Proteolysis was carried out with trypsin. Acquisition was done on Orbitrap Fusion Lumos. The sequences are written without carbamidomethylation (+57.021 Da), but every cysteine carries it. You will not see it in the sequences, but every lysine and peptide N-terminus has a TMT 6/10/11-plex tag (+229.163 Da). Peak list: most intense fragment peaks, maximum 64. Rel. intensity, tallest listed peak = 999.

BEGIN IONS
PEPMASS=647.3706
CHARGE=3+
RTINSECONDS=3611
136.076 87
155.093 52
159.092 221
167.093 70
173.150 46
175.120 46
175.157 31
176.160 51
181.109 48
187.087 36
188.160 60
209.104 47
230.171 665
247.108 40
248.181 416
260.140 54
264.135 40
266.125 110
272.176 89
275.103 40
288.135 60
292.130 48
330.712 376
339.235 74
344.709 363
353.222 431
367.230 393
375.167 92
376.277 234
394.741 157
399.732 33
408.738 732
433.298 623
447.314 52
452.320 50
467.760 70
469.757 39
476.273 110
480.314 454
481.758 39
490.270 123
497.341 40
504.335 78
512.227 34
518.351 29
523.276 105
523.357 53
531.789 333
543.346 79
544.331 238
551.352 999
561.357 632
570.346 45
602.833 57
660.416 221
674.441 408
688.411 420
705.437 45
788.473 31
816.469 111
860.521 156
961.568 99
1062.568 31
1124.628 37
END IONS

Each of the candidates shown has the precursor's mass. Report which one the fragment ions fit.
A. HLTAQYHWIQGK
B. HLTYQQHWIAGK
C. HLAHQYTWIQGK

Choice C (HLAHQYTWIQGK).

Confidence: 0.99
Annotated peaks: 136.08: imm. Y, 159.09: imm. W, 181.11: AH-CO internal, 209.10: AH internal, 230.17: whole tag, 260.14: TW-CO internal, 264.14: QY-CO internal, 266.13: HQ internal, 288.14: TW internal, 292.13: QY internal, 339.24: a1, 344.71: b4++, 367.23: b1, 376.28: y1, 399.73: b5-H2O++, 408.74: b5++, 433.30: y2, 452.32: a2, 480.31: b2, 481.76: b6-NH3++, 490.27: b6++, 523.36: a3, 531.79: b7-H2O++, 543.35: y3-H2O, 544.33: y3-NH3, 551.35: b3, 561.36: y3, 660.42: a4, 674.44: y4, 688.41: b4, 788.47: a5, 816.47: b5, 860.52: y5, 961.57: y6, 1062.57: b7-H2O, 1124.63: y7